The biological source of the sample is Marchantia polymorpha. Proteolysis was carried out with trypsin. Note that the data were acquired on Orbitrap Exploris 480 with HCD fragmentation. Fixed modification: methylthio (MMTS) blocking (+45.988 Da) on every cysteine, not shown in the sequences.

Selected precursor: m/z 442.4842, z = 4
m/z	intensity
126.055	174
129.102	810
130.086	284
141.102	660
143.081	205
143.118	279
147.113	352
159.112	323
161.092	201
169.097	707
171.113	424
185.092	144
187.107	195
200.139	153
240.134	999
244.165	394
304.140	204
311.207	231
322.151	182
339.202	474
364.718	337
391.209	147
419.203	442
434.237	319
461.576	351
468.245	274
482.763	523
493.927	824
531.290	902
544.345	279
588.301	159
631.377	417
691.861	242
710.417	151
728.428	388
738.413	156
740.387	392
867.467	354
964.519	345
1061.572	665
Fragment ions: 147.113: y1 | 867.467: y8 | 434.237: y8²⁺ | 964.519: y9 | 482.763: y9²⁺ | 1061.572: y10 | 531.290: y10²⁺ | 691.861: y13²⁺ | 461.576: y13³⁺ | 740.387: y14²⁺ | 493.927: y14³⁺ | 187.107: b2 | 129.102: y1-H2O | 130.086: y1-NH3 | 169.097: b2-H2O | 159.112: a2 | 185.092: internal PS | 304.140: internal PSH-H2O | 322.151: internal PSH | 419.203: internal PPSH
Proposed peptide: VSTPPSHPPPPRPDASK (0.90)
Formula: C78H123N23O24
Monoisotopic mass: 1765.9111 Da
Error: -1.9 ppm
Bond coverage: 7 of 16
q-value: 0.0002
Protein: C2 NT-type domain-containing protein (AXG93_2884s1090, A0A176WNA3)
Position in protein: 306-322
Protein's organism: Marchantia polymorpha
Measured neutral mass: 1765.908 Da
Stretches of unproven order: V1-S2, P5-H7, P10-S16